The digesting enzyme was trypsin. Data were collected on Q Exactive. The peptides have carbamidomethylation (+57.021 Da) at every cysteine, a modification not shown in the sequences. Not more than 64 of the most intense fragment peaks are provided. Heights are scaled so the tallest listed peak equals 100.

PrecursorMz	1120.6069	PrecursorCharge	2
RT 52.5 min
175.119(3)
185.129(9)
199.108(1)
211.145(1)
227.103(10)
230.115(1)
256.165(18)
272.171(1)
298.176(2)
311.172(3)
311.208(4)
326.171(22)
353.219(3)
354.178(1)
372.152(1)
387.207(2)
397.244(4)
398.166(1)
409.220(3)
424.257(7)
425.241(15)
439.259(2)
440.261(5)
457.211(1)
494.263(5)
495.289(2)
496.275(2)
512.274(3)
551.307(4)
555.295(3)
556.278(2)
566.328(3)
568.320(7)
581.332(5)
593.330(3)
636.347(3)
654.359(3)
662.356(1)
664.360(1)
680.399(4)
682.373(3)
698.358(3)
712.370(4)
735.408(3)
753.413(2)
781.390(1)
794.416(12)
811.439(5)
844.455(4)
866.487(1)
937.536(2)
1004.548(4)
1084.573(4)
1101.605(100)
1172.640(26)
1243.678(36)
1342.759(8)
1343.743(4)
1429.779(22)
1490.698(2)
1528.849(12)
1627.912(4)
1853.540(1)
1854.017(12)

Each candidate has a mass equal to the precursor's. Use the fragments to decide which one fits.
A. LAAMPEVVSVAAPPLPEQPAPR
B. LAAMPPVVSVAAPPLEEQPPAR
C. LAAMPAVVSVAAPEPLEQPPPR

Candidate A.

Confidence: firm
Identified fragments: y10 1101.605 | y12 1243.678 | y11 1172.640 | int PEV 326.171 | y14 1429.779 | b3 256.165 | int PEVV 425.241 | y18 1854.017 | y7 794.416 | y15 1528.849 | int PE 227.103 | b2 185.129 | y13 1342.759 | y5 568.320 | y4 440.261 | b8 811.439 | y9 1004.548 | b7 712.370 | y10-NH3 1084.573 | y16 1627.912 | y1 175.119 | int PEVVS 512.274 | b4 387.207 | y2 272.171 | int PL 211.145 | int MPEV 457.211 | int PE-CO 199.108